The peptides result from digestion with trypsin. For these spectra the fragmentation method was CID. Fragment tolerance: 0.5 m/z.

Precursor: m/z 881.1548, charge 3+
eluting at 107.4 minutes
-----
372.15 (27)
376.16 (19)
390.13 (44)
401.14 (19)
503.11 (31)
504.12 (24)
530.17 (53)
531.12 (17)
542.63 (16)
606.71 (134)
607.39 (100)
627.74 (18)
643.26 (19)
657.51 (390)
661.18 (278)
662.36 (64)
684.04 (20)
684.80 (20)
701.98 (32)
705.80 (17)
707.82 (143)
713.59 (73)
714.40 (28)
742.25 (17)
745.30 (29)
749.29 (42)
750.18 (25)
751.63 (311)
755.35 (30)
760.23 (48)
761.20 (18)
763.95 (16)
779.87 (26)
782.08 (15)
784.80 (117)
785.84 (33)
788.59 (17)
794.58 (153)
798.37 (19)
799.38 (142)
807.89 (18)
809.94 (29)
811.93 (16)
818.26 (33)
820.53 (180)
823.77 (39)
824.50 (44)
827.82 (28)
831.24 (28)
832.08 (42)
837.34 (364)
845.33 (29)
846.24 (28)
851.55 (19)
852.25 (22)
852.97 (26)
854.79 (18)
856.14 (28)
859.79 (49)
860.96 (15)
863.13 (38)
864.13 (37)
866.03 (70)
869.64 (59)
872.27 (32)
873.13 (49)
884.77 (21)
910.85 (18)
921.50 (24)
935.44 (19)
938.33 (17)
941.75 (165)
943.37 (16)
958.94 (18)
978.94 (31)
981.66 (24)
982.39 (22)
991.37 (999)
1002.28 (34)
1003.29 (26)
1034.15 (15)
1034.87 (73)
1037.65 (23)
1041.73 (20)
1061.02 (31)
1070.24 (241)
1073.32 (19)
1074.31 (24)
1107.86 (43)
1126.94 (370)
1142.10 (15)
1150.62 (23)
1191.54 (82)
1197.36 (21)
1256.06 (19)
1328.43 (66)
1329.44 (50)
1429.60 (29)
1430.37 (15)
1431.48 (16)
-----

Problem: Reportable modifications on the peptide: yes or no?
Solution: Yes. To be listed: a TMT 6/10/11-plex tag on the N-terminus.

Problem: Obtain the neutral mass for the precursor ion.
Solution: Computed: 2640.443 Da. Method: (m/z − 1.00728) × 3.

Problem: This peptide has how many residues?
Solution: Residue count: 23.

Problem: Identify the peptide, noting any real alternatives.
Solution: [+229.1629]-LLVRPTSSETPSAAELVSAIEEL - 99%

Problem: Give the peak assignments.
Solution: b17(2+) = 991.37; b10(2+) = 657.51; b20(2+) = 1126.94; y6 = 661.18; b19(2+) = 1070.24; b14(2+) = 820.53; b16(2+) = 941.75; b9(2+) = 606.71; b13(2+) = 784.80; b21(2+) = 1191.54; y13 = 1328.43; y6 isotope = 662.36; y13 isotope = 1329.44; y7 = 760.23; y3 = 390.13; b12(2+) = 749.29; y9 = 1002.28; y4 = 503.11; y14 = 1429.60; y9 isotope = 1003.29; b15(2+) = 884.77; y7 isotope = 761.20

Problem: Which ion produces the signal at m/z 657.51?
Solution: m/z 657.51 is labelled b10(2+), which refers to the first 10 residues (LLVRPTSSET), charge 2+.